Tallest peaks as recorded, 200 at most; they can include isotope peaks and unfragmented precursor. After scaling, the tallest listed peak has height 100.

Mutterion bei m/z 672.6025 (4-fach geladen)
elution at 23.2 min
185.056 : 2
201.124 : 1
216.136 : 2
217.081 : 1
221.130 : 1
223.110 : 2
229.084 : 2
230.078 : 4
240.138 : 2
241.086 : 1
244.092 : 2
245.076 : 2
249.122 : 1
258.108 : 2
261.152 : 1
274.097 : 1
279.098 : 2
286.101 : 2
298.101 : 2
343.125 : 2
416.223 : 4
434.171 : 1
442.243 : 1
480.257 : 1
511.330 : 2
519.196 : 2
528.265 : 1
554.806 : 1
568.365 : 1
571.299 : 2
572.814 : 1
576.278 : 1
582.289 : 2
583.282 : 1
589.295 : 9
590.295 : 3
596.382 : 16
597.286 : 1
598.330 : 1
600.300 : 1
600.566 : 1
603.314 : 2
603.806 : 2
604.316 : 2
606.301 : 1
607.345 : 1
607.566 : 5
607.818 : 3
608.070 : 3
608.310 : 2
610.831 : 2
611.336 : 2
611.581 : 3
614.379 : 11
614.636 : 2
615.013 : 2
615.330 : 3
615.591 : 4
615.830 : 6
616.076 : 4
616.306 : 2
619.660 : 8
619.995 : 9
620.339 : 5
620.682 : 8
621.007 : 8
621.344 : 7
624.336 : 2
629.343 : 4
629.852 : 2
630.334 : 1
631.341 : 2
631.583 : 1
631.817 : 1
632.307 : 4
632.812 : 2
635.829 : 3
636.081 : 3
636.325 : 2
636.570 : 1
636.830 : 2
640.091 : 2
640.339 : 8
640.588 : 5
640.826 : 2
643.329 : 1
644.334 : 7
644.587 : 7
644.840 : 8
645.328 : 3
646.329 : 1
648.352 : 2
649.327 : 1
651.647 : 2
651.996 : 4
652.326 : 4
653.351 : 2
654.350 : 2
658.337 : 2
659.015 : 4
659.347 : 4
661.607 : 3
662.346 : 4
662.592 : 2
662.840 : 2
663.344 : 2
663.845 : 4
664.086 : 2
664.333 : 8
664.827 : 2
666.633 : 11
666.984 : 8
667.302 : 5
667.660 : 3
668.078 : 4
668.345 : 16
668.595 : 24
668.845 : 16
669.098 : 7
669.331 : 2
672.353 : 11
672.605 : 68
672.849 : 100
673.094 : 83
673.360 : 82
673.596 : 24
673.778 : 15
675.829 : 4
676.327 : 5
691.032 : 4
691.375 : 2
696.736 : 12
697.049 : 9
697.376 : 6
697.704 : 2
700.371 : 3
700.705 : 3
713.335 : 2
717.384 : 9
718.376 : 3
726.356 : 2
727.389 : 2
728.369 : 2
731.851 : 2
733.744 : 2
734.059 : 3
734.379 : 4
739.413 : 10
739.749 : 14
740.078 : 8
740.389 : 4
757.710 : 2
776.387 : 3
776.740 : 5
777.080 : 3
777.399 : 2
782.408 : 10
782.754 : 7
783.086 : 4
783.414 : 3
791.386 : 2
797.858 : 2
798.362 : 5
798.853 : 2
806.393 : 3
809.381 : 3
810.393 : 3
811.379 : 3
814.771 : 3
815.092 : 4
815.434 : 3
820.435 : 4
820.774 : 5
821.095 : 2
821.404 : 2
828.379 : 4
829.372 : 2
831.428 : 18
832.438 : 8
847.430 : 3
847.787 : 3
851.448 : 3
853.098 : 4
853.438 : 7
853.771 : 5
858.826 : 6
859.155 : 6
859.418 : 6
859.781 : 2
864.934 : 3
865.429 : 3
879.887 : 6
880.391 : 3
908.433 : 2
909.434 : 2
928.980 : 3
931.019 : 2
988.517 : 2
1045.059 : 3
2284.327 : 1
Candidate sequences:
#1 (+42.01)-ADNEKLDNQRLKNFKNKGRDLE (0.90)
Chemical formula: C113H187N37O39 | Theoretical neutral mass: 2686.3787 Da | Explained intensity: 43% | Bonds covered: 10 of 21 | Source protein: Importin subunit alpha-3 (KPNA4, O00629) | Residues: 2-23 | Residues whose order the peaks leave open: A1-D2, K5-L6, N8-K12, N13-F14, G18-E22
Annotation: b2 = 229.08, b3 = 343.13, y7^2+ = 416.22, internal-GRDL = 442.24, y5 = 589.30, y5 13C = 590.30, y10^2+ = 610.83, y10^2+ 13C = 611.34, b15^3+ = 619.66, b15^3+ 13C = 620.00, y15^3+ = 620.68, y16^3+ = 659.02, y16^3+ 13C = 659.35, p-NH3^4+ = 668.35, p-NH3^4+ 13C = 668.60, p-NH3^4+ 13C2 = 668.85, p-NH3^4+ 13C3 = 669.10, p^4+ = 672.61, p^4+ 13C = 672.85, p^4+ 13C2 = 673.09, b17^3+ = 700.37, b17^3+ 13C = 700.71, b6 = 713.34, y6 = 717.38, b12^2+ = 734.38, y18^3+ = 739.41, y18^3+ 13C = 739.75, y18^3+ 13C2 = 740.08, b13-H2O^2+ = 782.41, y20^3+ = 820.44, y20^3+ 13C = 820.77, b7 = 828.38, y7 = 831.43, y7 13C = 832.44, b14^2+ = 864.93, b14^2+ 13C = 865.43, b15^2+ = 928.98

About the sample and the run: Species of origin: Homo sapiens. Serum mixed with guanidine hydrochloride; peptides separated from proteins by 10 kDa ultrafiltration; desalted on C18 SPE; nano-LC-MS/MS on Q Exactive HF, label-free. Experimental condition: material: blood serum; clinical group: healthy; extract: endogenous peptides (below 10 kDa ultrafiltrate, C18 desalted). Was there a digestion step? No, the peptides were measured without protease treatment. Run on Q Exactive HF.